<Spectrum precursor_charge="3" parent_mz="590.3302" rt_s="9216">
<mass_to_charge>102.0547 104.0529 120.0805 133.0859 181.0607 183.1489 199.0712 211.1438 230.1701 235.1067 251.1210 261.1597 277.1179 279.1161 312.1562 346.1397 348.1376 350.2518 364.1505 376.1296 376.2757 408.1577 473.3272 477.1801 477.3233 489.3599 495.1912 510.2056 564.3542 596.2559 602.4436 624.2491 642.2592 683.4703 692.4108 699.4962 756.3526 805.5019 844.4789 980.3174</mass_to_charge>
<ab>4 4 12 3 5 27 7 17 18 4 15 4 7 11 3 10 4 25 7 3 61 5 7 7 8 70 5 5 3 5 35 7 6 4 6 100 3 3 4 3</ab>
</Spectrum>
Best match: MFESFIESVPLLK[+229.1629] (0.99)
PTMs: a TMT 6/10/11-plex tag on K13
Calculated monoisotopic mass: 1767.9684 Da
Precursor mass error: +0.2 ppm
Matched intensity: 86%
Backbone bonds with an ion: 8 of 12
Species: Felis catus
Precursor neutral mass: 1767.969 Da
Interpreted peaks: y1 = 376.28, y2 = 489.36, y3 = 602.44, y4 = 699.50, y4++ = 350.25, b2 = 279.12, b3 = 408.16, b4 = 495.19, b5 = 642.26, b4-H2O = 477.18, b5-H2O = 624.25, a2 = 251.12, internal PL-CO = 183.15, internal PL = 211.14, internal SF = 235.11, internal FI = 261.16, internal FE = 277.12, internal FES-H2O = 346.14, internal FES = 364.15, immonium E = 102.05, immonium M = 104.05, immonium F = 120.08, cleaved tag = 230.17

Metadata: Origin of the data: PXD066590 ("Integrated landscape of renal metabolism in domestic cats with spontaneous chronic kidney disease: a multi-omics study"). Species of origin: Felis catus. Recorded for this sample: material: kidney medulla. The proteins underwent trypsin digestion. The mass spectrometer used for acquisition was Orbitrap Fusion Lumos.